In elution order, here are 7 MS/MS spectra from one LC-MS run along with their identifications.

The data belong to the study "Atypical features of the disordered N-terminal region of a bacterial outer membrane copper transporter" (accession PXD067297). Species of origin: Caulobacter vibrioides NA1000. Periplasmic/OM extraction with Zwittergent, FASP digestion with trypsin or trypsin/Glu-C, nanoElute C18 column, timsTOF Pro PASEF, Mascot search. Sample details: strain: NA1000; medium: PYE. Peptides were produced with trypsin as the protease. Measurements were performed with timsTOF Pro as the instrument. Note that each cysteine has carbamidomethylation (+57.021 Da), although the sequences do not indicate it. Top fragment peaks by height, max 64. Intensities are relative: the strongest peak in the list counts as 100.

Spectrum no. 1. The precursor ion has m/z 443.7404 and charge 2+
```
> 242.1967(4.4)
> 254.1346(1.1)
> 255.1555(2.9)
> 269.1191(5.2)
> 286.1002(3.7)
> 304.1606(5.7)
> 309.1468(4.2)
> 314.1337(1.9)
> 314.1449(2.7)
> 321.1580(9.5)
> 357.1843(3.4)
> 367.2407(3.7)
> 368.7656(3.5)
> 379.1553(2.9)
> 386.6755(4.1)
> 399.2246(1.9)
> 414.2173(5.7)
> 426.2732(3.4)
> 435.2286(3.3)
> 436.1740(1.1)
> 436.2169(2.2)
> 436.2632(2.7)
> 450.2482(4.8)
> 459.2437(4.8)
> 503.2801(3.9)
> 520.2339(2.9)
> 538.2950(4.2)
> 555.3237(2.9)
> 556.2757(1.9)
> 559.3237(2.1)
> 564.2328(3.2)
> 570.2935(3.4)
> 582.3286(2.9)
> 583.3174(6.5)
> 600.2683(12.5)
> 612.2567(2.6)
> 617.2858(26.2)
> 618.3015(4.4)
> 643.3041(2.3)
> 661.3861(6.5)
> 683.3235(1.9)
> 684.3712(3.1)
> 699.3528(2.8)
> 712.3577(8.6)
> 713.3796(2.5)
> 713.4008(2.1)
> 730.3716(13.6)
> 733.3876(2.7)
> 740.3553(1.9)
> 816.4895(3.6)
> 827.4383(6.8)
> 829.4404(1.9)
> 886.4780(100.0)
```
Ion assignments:
a(2): 242.1967
y(2): 304.1606
y(5)++: 309.1468
int. PSE: 314.1337
b(3): 367.2407
prec-NH3++: 435.2286
b(4)-H2O: 436.2632
y(4): 520.2339
a(5): 555.3237
b(5): 583.3174
y(5): 617.2858
b(6): 712.3577
y(6): 730.3716
Call: RLPSEER
Estimated confidence: near certain, 98%
Calculated mass: 885.4668 Da
Explained intensity: 26%
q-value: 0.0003

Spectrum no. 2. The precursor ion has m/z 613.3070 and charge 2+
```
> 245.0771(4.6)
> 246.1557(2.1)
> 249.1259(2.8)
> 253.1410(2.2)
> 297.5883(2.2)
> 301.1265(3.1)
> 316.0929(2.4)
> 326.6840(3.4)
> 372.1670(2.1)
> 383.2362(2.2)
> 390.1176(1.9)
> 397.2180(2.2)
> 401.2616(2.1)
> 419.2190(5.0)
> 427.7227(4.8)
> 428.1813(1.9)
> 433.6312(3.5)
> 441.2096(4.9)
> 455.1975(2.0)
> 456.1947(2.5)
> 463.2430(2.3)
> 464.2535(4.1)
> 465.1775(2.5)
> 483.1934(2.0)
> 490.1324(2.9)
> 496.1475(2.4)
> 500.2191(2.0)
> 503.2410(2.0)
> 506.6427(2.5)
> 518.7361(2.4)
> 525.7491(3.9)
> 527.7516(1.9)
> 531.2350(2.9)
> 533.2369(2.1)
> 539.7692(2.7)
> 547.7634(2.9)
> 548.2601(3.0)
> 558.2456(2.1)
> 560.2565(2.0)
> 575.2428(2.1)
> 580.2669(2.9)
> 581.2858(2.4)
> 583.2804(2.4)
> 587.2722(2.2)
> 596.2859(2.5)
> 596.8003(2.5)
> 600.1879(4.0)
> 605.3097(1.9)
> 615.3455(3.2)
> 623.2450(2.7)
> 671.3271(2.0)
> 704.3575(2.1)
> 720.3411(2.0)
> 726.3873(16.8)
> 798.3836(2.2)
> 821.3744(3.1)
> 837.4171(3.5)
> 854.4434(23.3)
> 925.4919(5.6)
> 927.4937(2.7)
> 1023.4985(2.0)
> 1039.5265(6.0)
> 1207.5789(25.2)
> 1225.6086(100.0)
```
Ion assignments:
b(2): 301.1265
b(3): 372.1670
y(3)-NH3: 383.2362
y(7)-NH3++: 419.2190
y(7)++: 427.7227
y(8)++: 463.2430
b(4)-NH3: 483.1934
b(4): 500.2191
y(6): 726.3873
y(7)-NH3: 837.4171
y(7): 854.4434
y(8): 925.4919
y(9): 1039.5265
prec: 1225.6086
Call: WNAQNPDRPK
Estimated confidence: very likely, 90%
Calculated mass: 1224.6000 Da
Explained intensity: 54%
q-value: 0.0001

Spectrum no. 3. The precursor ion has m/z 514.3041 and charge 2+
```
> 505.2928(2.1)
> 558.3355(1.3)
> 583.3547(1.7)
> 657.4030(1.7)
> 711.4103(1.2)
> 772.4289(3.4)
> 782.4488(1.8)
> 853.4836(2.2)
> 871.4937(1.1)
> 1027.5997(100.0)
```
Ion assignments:
prec-H2O++: 505.2928
y(5): 558.3355
b(5): 583.3547
y(6): 657.4030
b(6): 711.4103
y(7): 772.4289
b(7): 782.4488
b(8): 853.4836
prec: 1027.5997
Call: VRDVIQAAR
Estimated confidence: very likely, 90%
Calculated mass: 1026.5934 Da
Explained intensity: 99%
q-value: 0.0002

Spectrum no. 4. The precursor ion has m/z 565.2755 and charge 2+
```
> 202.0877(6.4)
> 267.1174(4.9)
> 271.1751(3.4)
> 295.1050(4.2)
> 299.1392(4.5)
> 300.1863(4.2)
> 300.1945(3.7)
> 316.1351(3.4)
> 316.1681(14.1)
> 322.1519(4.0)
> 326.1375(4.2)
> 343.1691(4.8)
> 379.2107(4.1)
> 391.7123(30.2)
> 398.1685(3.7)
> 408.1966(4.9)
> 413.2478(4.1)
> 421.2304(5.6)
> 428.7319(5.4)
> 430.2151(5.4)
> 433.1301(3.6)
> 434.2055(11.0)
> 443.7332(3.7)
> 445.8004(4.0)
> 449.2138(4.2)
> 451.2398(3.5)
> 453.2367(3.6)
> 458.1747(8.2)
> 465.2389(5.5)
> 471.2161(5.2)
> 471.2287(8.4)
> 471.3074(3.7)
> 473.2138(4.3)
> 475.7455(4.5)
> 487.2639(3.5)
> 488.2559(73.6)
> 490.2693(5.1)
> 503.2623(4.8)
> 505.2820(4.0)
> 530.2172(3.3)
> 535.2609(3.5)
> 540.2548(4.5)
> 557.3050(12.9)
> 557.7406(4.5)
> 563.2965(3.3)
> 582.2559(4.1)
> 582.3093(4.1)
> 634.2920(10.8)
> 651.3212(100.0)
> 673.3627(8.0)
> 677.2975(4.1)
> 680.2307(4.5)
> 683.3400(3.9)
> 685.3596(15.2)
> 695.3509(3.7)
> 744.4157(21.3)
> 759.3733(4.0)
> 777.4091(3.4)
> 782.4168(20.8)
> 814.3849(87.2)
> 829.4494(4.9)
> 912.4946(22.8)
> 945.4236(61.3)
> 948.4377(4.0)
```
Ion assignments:
b(3): 316.1681
y(3)-NH3: 343.1691
int. IMY: 408.1966
int. MYY: 458.1747
y(5)-NH3: 471.2287
y(8)++: 473.2138
y(5): 488.2559
y(6)-NH3: 634.2920
y(6): 651.3212
y(7): 814.3849
y(8): 945.4236
Call: AIMYYGAANR
Estimated confidence: very likely, 90%
Calculated mass: 1128.5386 Da
Explained intensity: 53%
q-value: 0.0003

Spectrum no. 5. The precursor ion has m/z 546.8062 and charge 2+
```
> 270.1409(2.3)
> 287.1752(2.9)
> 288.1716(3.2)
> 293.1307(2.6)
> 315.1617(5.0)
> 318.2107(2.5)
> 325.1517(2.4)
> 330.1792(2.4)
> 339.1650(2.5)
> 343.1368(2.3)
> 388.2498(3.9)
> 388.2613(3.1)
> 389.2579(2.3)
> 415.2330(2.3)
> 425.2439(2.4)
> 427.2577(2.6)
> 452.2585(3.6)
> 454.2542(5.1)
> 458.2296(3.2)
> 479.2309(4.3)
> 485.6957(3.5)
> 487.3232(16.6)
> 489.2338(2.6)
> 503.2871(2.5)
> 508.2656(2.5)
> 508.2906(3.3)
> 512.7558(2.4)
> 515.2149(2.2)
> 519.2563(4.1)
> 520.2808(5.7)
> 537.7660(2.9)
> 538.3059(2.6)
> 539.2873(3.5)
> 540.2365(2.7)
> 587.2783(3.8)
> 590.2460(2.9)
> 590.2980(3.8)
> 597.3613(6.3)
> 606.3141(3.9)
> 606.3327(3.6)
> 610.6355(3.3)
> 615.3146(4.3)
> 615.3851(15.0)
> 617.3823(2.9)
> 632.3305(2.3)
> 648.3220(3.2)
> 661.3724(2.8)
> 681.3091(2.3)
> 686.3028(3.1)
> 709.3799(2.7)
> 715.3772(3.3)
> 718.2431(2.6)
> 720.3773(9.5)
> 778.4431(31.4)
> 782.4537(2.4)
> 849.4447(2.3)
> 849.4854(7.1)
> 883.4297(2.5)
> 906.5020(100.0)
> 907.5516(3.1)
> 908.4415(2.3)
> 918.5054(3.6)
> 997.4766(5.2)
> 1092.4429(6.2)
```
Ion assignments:
b(4): 315.1617
y(4): 388.2498
y(8)++: 425.2439
y(5): 487.3232
y(10)++: 503.2871
y(6): 615.3851
y(7): 778.4431
y(8): 849.4854
y(9): 906.5020
Call: SVGAYQVAGLK
Estimated confidence: near certain, 99%
Calculated mass: 1091.5975 Da
Explained intensity: 50%
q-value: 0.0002

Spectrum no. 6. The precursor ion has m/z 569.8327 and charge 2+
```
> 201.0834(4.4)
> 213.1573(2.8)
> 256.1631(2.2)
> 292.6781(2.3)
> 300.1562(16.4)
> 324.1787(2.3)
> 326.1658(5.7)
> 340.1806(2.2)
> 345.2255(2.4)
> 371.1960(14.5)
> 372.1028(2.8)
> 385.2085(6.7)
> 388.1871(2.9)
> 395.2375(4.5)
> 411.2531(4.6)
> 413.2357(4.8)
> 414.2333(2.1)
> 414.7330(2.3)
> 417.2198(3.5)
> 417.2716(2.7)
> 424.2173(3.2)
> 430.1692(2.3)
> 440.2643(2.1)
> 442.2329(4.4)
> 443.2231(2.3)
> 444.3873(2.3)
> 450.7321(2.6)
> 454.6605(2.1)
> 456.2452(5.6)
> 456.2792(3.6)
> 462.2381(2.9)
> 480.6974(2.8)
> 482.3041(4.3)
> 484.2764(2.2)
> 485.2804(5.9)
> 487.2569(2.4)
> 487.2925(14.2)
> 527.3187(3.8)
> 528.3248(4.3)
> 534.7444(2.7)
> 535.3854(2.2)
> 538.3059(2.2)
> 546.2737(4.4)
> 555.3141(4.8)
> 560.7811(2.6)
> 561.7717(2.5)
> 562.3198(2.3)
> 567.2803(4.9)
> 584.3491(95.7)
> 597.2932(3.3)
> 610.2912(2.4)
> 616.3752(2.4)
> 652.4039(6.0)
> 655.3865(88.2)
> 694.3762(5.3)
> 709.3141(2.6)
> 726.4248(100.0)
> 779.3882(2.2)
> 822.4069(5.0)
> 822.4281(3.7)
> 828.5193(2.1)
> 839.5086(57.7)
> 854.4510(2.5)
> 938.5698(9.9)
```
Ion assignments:
b(2): 201.0834
int. VL: 213.1573
int. LAA: 256.1631
y(6)++: 292.6781
b(3): 300.1562
y(3): 345.2255
b(4): 413.2357
a(5): 456.2792
b(5): 484.2764
y(5): 487.2925
a(6): 527.3187
b(6): 555.3141
y(6): 584.3491
y(7): 655.3865
y(8): 726.4248
y(9): 839.5086
y(10): 938.5698
Call: AEVLAAPAAAVR
Estimated confidence: near certain, 99%
Calculated mass: 1137.6506 Da
Explained intensity: 71%
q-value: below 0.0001

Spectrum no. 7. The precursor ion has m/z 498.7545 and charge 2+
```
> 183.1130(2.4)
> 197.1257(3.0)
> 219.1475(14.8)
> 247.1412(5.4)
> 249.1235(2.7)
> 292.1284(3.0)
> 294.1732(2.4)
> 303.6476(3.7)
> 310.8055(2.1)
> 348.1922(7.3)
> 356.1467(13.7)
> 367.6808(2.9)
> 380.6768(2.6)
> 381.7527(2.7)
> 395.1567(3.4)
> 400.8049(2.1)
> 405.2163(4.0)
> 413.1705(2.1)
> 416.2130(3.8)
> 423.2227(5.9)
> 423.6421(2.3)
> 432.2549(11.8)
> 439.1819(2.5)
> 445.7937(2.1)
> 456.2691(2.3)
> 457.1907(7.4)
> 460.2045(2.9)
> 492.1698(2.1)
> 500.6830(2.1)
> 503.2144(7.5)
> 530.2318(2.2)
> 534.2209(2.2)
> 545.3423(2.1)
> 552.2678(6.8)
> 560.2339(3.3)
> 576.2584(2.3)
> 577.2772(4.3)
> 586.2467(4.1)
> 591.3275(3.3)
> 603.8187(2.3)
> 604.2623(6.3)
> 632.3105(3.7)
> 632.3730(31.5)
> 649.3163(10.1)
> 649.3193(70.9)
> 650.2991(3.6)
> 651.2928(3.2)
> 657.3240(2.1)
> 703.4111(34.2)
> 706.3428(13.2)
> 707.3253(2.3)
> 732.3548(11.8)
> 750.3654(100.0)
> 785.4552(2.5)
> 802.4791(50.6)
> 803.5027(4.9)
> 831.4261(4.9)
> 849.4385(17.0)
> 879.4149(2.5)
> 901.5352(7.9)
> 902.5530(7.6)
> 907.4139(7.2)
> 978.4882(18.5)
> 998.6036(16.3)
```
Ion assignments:
a(2): 219.1475
b(2): 247.1412
b(3): 348.1922
int. PEE: 356.1467
y(3)-H2O: 405.2163
y(7)-H2O++: 416.2130
y(3): 423.2227
int. TPEE: 457.1907
int. PEEF: 503.2144
y(4): 552.2678
y(5): 649.3193
y(6)-H2O: 732.3548
y(6): 750.3654
y(7)-H2O: 831.4261
y(7): 849.4385
Call: FVTPEEFK
Estimated confidence: near certain, 99%
Calculated mass: 995.4964 Da
Explained intensity: 47%
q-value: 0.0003